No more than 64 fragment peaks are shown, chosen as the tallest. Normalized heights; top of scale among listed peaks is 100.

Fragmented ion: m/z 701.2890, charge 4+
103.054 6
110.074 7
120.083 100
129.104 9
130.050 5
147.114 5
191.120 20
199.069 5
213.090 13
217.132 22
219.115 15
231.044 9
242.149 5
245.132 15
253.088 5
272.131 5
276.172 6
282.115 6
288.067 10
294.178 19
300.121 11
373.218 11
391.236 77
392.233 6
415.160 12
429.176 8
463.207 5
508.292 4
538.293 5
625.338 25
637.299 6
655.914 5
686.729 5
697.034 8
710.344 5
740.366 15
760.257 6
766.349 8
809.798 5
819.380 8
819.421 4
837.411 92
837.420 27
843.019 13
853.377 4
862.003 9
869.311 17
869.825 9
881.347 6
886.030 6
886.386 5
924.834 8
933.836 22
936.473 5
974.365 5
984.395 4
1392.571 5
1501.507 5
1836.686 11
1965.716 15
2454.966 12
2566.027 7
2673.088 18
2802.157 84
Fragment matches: {"y1": 147.114, "y2": 294.178, "y3": 391.236, "y4": 538.293, "y5": 625.338, "y6": 740.366, "y7": 837.411, "y8": 936.473, "y18": 2454.966, "y19+++": 862.003, "b2": 219.115, "b12++": 869.311, "b13++": 933.836, "b14": 1965.716, "b14+++": 655.914, "b20+++": 886.030, "y1-H2O": 129.104, "y2-H2O": 276.172, "y19-H2O": 2566.027, "b13-H2O++": 924.834, "b14-H2O++": 974.365, "a2": 191.120, "p-NH3++++": 697.034, "internal PD": 213.090, "internal PDS": 300.121, "imm(H)": 110.074, "imm(F)": 120.083}
First choice: FAEDC(+305.07)DDHDRVEEVPDSFPFK (prob. 75%)
Neutral mass: 2801.127 Da

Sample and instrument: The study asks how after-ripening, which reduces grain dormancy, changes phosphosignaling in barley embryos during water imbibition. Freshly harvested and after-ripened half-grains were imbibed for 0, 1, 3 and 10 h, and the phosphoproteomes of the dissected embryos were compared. Sample details: organism: Hordeum vulgare; strain: Golden Promise; material: embryo; extract: phosphopeptide enrichment (HAMMOC, titania). Cleaved with trypsin. The spectra were recorded on TripleTOF 5600.